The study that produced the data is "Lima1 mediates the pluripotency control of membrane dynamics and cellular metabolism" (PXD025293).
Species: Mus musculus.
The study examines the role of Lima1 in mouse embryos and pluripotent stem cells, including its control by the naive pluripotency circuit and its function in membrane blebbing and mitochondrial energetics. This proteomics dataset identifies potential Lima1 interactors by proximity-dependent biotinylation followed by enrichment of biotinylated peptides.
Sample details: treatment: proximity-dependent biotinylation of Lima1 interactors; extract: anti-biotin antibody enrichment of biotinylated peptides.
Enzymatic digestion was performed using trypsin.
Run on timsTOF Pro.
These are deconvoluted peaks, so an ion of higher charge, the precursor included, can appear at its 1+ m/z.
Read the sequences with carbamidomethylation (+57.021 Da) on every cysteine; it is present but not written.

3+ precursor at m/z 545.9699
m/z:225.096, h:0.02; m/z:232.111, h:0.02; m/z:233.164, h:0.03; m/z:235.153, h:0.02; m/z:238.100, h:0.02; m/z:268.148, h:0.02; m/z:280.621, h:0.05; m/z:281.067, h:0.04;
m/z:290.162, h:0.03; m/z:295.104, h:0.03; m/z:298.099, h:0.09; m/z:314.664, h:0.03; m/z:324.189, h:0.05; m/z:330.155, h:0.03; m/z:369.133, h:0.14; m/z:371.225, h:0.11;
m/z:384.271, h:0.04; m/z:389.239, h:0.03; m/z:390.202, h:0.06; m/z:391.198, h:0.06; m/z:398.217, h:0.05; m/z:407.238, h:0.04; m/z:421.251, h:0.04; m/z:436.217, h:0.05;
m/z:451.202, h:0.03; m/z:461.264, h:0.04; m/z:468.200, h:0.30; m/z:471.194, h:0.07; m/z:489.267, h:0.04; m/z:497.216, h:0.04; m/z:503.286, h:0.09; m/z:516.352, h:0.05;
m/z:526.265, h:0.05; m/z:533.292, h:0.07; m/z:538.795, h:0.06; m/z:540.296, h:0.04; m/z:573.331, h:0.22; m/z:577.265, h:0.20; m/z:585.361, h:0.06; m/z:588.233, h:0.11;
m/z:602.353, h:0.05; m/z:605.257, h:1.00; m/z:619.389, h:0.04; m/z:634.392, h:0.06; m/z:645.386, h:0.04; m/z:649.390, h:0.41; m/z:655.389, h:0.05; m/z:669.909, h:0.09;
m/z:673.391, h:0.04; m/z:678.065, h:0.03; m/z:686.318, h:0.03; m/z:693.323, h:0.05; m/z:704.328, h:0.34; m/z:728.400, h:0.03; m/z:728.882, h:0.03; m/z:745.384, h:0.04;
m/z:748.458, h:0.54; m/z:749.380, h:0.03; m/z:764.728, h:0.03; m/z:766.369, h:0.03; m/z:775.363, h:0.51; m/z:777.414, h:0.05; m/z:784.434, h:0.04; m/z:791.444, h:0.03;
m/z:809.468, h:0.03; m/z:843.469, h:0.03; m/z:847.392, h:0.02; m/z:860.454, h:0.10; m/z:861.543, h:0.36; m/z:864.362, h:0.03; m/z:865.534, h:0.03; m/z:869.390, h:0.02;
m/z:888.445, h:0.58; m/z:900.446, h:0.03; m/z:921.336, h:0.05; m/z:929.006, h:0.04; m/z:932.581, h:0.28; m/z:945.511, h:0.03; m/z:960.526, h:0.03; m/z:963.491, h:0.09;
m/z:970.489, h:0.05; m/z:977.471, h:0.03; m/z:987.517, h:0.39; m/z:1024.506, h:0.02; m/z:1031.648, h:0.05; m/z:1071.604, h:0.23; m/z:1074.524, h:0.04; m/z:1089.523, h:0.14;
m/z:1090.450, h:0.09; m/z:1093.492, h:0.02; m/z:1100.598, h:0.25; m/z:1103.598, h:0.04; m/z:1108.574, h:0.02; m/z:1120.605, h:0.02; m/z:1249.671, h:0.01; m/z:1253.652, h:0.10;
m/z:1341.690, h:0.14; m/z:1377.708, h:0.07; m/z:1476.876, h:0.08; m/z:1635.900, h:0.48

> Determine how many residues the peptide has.
It has 14 residues.

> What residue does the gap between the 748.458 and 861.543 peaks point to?
The spacing comes out at 113.085. That corresponds to leucine or isoleucine (L/I), residue mass 113.084.

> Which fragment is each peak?
y3 389.239
y5 649.390
y6 748.458
y7 861.543
y8 932.581
y9 1031.648
y11++ 634.392
y12++ 669.909
b2 298.099
b3 369.133
b4 468.200
b5 605.257
b6 704.328
b7 775.363
b8 888.445
b9 987.517
b10 1100.598
y3-H2O 371.225
b6-H2O 686.318
a5 577.265
a8 860.454
p-NH3+++ 540.296
p 1635.900
int LFE 390.202
int AVHV 407.238
int VLFE 489.267
int LFEL 503.286

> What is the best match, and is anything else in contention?
CHAVHVALVLFELK [99%]

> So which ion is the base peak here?
What appears at m/z 605.257 is b5, namely the first 5 residues (CHAVH), charge 1+.

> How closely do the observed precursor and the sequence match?
The calculated m/z equals 545.9728; accordingly, the error equals -5.4 ppm.